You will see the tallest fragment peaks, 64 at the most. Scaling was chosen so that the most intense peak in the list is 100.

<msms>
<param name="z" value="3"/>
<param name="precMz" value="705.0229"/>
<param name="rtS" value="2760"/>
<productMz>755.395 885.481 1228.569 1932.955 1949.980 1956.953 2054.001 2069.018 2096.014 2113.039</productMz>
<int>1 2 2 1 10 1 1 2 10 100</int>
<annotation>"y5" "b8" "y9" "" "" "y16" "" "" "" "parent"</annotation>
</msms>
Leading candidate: RLQSIGTENTEENRRFY (about even, 60%); none of these (about even, 40%)
Observed mass: 2112.047 Da

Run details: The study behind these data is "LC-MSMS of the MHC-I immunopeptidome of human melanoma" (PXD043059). The sample is from Homo sapiens. Recorded for this sample: extract: MHC class I immunoprecipitated peptides. No enzymatic digestion preceded the measurement of these peptides. Instrument of acquisition: orbitrap.